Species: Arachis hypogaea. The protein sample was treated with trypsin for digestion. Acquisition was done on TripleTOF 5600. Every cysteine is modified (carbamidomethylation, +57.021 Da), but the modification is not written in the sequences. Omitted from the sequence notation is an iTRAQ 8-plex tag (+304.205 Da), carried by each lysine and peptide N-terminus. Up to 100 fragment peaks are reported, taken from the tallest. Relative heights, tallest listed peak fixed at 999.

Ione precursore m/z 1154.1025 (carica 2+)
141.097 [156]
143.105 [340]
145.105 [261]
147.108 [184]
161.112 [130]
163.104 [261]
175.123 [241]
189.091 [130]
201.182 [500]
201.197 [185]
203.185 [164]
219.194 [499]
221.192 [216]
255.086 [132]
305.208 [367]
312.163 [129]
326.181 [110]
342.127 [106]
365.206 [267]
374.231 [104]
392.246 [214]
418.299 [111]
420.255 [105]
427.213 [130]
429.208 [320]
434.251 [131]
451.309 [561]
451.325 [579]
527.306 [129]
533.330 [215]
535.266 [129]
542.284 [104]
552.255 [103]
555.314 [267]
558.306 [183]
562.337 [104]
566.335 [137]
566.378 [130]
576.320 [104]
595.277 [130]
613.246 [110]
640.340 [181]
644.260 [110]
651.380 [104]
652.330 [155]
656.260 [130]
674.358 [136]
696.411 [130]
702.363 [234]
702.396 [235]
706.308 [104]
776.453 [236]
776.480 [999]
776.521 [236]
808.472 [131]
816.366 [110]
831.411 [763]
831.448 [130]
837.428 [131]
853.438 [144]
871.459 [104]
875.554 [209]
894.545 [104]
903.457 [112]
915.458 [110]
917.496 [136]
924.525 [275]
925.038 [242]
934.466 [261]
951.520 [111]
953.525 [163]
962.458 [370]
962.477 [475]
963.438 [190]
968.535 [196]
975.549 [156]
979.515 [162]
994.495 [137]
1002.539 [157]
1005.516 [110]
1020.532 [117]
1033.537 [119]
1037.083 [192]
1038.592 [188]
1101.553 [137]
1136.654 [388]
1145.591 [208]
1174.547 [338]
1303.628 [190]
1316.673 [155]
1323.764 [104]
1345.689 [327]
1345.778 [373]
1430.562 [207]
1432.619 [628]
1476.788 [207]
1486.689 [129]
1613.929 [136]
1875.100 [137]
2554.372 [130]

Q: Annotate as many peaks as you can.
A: 451.325: y1 +K | 566.335: y2 +D | 776.480: y4 +PL | 875.554: y5 +V | 1345.689: y9 | 392.246: b1 +S | 555.314: b2 +Y | 702.363: b3 +F | 831.411: b4 +E | 962.458: b5 +M | 1174.547: b7 +PD | 1432.619: b9 +EE | 558.306: y7-H2O++ | 527.306: a2 | 934.466: a5 | 1145.591: p-NH3++ | 342.127: internal PDE

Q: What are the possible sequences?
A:
- SYFEMPDEEVPLDK	0.90

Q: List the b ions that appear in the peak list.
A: b1, b2, b3, b4, b5, b7 and b9.

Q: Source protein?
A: DNA-directed RNA polymerase subunit (Ahy_Scaffold1g107163, A0A444WUU3), residues 1140 to 1153.

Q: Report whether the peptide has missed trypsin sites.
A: None.